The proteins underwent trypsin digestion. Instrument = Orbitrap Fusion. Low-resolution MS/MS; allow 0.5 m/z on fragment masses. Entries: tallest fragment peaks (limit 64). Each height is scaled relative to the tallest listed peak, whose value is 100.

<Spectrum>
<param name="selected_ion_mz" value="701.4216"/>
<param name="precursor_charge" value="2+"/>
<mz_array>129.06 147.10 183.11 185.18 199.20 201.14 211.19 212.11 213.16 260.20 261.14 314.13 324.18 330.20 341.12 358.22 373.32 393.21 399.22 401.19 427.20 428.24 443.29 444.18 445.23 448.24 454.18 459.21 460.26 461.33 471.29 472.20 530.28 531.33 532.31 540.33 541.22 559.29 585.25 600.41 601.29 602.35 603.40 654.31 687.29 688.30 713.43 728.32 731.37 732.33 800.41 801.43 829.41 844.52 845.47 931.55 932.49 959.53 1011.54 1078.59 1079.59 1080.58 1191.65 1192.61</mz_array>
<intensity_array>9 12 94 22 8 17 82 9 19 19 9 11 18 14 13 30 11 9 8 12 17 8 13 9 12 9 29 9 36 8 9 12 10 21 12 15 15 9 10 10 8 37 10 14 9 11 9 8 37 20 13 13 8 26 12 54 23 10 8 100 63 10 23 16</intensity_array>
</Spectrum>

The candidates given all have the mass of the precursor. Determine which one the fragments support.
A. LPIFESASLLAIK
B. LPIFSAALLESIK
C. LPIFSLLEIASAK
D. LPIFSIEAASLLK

The answer is D. b and y ions matched: 13 for A, 9 for B, 9 for C and 15 for D.

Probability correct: 99%
Peak identities: 129.06 = y1-H2O, 147.10 = y1, 183.11 = a2, 211.19 = b2, 260.20 = y2, 324.18 = b3, 373.32 = y3, 443.29 = a4 or y4-NH3, 460.26 = y4, 461.33 = y4 iso1, 471.29 = b4, 530.28 = a5, 531.33 = y5, 540.33 = b5-H2O, 602.35 = y6, 603.40 = y6 iso1, 713.43 = y7-H2O, 731.37 = y7, 732.33 = y7 iso1, 800.41 = b7, 844.52 = y8, 845.47 = y8 iso1, 931.55 = y9, 932.49 = y9 iso1, 1011.54 = b10-H2O, 1078.59 = y10, 1079.59 = y10 iso1, 1191.65 = y11, 1192.61 = y11 iso1